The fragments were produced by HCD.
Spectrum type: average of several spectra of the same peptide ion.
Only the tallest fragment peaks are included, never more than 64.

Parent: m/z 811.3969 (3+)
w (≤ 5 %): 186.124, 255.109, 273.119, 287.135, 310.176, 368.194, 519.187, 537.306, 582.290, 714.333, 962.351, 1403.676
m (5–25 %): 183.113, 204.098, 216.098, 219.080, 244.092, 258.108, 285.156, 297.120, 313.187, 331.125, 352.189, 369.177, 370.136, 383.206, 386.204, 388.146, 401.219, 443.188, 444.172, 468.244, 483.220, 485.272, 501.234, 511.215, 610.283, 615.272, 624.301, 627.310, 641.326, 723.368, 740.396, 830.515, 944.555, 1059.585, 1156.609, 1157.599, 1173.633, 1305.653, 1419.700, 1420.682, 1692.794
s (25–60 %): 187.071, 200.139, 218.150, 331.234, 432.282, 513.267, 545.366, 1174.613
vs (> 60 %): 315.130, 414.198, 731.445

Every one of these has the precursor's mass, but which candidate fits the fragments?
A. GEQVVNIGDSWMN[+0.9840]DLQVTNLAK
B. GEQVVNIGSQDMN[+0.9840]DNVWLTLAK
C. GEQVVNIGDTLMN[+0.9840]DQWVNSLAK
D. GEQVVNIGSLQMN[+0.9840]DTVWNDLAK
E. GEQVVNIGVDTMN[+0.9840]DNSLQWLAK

B, namely GEQVVNIGSQDMN[+0.9840]DNVWLTLAK.

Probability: 99%
Fragment assignments: b3+ (315.130), y6+ (731.445), b4+ (414.198), y10+ (1174.613), y4+ (432.282), y5+ (545.366), y2+ (218.150), y2-H2O+ (200.139), b2+ (187.071), y3+ (331.234), b5+ (513.267), b7+ (740.396), y12+ (1420.682), y8+ (944.555), y11+ (1305.653), a4+ (386.204), int GSQD (388.146), y9+ (1059.585), y7+ (830.515), b7-NH3+ (723.368), int QD (244.092), b6-NH3+ (610.283), a5+ (485.272), int SQ (216.098), y15+ (1692.794), b6+ (627.310), int VVN (313.187), int SQD (331.125), int EQ (258.108), b3-H2O+ (297.120), int WLT-H2O (383.206), int NIG (285.156), y10-H2O+ 13C (1157.599), int WLT (401.219), y10-H2O+ (1156.609), int N[+0.9840]DNV (444.172), int GSQ-H2O (255.109), int GSQ (273.119), a3+ (287.135)